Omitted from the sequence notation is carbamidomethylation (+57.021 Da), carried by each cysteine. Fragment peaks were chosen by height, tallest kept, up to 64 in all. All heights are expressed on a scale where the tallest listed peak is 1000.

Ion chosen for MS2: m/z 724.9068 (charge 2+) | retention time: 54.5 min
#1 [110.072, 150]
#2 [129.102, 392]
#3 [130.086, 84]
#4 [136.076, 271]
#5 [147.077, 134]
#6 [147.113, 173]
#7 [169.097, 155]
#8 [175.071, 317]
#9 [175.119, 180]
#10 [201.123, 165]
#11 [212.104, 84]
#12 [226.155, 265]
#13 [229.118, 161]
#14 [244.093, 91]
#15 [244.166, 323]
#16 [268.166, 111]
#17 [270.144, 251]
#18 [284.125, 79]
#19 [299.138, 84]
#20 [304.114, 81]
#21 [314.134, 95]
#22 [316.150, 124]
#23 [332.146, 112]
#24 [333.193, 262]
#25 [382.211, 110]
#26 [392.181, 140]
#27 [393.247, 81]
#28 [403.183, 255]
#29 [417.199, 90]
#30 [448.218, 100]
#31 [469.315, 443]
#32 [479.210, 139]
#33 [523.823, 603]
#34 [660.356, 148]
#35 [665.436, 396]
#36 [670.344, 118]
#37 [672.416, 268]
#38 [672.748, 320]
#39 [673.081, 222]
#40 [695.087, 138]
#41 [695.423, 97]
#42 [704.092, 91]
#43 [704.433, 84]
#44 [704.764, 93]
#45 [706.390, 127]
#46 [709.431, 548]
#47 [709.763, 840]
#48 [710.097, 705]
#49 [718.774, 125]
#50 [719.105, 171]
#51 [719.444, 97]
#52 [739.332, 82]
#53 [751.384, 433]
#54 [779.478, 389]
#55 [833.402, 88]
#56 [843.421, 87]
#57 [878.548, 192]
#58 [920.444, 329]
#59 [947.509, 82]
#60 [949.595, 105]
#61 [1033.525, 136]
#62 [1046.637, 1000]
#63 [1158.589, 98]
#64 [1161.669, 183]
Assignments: y1+ +K 147.113; y2+ +P 244.166; y4+ +PK 469.315; y6+ +PV 665.436; y7+ +N 779.478; y8+ +V 878.548; y10+ +PA 1046.637; y10++ 523.823; y11+ +D 1161.669; b2+ +SS 175.071; b4+ +LD 403.183; b7+ +PAV 670.344; y1-H2O+ 129.102; y1-NH3+ 130.086; y2-H2O+ 226.155; b3-H2O+ 270.144; a2+ 147.077; int(PAV) 268.166; int(DPA) 284.125; int(SLD) 316.150; int(PAVN) 382.211
Assignment: SSLDPAVNPVPKPK
Estimated confidence: 99%
Runners-up: none
Mods: none
Theoretical neutral mass: 1447.8035 Da
Precursor mass error: -3.1 ppm
Intensity explained: 43%
Backbone bonds with an ion: 9 of 13
Source protein: DENN domain-containing protein 2B (DENND2B, P78524)
Residues: 378-391
Species: Homo sapiens
Residues whose order the peaks leave open: P5-A6, P9-V10, P11-K12

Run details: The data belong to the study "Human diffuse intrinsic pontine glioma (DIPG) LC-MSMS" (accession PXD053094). The biological material was derived from Homo sapiens. Sample details: material: anti-Flag immunoprecipitate from whole-cell lysate; extract: Flag affinity pull-down, SDS-PAGE gel bands. The proteins underwent trypsin digestion. Mass spectrometer Q Exactive HF, fragmentation HCD.